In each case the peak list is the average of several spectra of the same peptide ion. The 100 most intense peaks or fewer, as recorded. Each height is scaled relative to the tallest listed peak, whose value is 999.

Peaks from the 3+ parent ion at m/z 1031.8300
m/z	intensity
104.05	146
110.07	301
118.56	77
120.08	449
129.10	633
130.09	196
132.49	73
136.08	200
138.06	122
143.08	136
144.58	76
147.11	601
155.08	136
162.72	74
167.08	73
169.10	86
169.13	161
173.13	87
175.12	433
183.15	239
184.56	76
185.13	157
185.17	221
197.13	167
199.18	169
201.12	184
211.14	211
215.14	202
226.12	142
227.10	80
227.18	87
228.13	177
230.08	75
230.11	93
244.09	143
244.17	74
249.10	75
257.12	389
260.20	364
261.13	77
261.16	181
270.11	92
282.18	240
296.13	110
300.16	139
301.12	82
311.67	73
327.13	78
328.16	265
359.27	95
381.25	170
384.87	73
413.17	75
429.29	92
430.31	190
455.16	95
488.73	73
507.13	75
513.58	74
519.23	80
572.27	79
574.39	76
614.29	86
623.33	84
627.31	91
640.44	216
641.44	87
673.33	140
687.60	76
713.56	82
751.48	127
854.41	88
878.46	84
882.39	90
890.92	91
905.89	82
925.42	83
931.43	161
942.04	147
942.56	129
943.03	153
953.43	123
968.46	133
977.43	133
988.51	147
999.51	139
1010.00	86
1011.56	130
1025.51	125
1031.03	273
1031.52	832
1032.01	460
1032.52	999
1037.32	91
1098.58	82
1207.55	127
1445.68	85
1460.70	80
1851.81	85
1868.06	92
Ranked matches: {"AANAFDVDGETAAMLVSVAM[+15.9949]N[+0.9840]DDQPIAVLK": "favoured, 65%", "AANAFDVDGETAAM[+15.9949]LVSVAMN[+0.9840]DDQPIAVLK": "outside chance, 25%"}
The site of the modification is ambiguous.
Protein's organism: Escherichia coli
Fragment matches (best match): 104.05 = M immonium, 120.08 = F immonium, 129.10 = y1-H2O, 130.09 = y1-NH3, 143.08 = b2, 147.11 = y1, 257.12 = b3, 260.20 = y2, 282.18 = internal PIA, 328.16 = b4, 359.27 = y3, 381.25 = internal PIAV, 430.31 = y4, 640.44 = y6, 641.44 = y6 isotope, 751.48 = y7-NH3

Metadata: organism=Escherichia coli. Fragmented using HCD.